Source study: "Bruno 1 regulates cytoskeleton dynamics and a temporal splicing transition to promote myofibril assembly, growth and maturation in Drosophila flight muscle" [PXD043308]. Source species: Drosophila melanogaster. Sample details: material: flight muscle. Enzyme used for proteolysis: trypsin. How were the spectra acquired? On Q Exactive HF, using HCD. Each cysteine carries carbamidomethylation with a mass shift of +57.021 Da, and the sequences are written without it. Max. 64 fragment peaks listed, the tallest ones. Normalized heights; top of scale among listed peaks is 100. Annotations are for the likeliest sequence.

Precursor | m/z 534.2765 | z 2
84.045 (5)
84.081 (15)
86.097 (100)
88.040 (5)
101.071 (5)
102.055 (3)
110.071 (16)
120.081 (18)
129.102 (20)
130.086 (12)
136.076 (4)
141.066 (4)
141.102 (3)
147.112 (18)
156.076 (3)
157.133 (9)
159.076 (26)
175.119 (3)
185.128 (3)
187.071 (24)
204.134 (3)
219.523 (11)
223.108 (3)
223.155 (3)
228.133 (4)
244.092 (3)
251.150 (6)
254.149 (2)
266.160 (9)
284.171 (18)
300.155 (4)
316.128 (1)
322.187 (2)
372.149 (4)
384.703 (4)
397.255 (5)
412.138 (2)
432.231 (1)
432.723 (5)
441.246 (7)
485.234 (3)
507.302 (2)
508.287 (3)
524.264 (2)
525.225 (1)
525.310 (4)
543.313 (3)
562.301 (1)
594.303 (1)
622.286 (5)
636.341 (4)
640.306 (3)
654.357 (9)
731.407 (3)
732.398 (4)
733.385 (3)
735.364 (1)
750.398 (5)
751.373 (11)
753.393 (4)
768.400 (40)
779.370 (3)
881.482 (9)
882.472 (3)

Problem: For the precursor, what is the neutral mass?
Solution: Neutral mass: 1066.538 Da; formula: (m/z − 1.00728) × 2.

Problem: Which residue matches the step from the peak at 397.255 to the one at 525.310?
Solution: Gap 128.055: glutamine (Q), residue mass 128.059.

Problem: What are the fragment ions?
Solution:
imm(E-H2O) 84.045
imm(K-NH3) 84.081
imm(L/I) 86.097
a1+ 88.040
imm(Q) 101.071
imm(E) 102.055
imm(H) 110.071
y1-H2O+ 129.102
y1-NH3+ 130.086
y1+ 147.112
internal AI-CO 157.133
a2+ 159.076
internal AI 185.128
b2+ 187.071
internal LH-CO 223.155
internal IN 228.133
internal NE 244.092
internal LH 251.150
y2-H2O+ 266.160
y2+ 284.171
b3+ 300.155
internal NEQ 372.149
y6++ 384.703
y3+ 397.255
y7++ 441.246
internal INEQ 485.234
y4-H2O+ 507.302
y4-NH3+ 508.287
b5-H2O+ 525.225
y4+ 525.310
y5-H2O+ 636.341
y5+ 654.357
y6-NH3+ 751.373
y6+ 768.400
y7+ 881.482

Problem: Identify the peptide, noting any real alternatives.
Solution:
1. DAINEQLHK - 99%

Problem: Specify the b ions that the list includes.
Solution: b2 and b3.

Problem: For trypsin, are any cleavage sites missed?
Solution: Count: 0.

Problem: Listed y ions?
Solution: y1, y2, y3, y4, y5, y6 and y7.